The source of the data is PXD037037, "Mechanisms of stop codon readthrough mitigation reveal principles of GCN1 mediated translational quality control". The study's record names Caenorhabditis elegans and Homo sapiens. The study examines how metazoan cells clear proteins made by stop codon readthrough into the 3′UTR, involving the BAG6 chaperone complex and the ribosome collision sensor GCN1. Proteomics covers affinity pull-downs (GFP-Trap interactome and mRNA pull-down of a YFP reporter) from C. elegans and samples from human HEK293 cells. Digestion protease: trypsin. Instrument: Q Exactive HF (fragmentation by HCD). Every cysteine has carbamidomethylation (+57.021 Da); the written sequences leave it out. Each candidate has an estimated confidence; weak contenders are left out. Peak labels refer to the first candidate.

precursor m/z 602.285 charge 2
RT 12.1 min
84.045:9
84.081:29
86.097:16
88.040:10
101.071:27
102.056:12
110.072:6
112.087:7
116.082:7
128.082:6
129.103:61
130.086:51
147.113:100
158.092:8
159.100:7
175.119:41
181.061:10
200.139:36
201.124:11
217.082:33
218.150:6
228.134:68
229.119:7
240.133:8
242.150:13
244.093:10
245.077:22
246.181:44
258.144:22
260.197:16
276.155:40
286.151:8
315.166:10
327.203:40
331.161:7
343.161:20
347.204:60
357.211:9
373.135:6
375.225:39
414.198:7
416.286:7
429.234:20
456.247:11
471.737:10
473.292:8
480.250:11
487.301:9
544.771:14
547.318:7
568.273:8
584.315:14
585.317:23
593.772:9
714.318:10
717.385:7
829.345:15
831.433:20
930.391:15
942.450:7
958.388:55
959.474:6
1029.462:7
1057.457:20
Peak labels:
147.113 → y1 +K
246.181 → y2 +V
375.225 → y3 +E
717.385 → y6 +ARD
831.433 → y7 +N
480.250 → y8^2+ +Q
544.771 → y9^2+ +E
245.077 → b2 +DE
373.135 → b3 +Q
714.318 → b6 +NAR
829.345 → b7 +D
958.388 → b8 +E
1057.457 → b9 +V
129.103 → y1-H2O
130.086 → y1-NH3
357.211 → y3-H2O
315.166 → y5-NH3^2+
471.737 → y8-NH3^2+
88.040 → a1
217.082 → a2
930.391 → a8
1029.462 → a9
593.772 → parent-NH3^2+
201.124 → internal EV-CO
229.119 → internal EV
84.045 → imm(E-H2O)
84.081 → imm(K-NH3)
101.071 → imm(Q)
102.056 → imm(E)
112.087 → imm(R-NH3)
Candidate peptides:
1. DEQNARDEVK (confidence 0.99)
Mods: none; Share of listed intensity explained: 54%; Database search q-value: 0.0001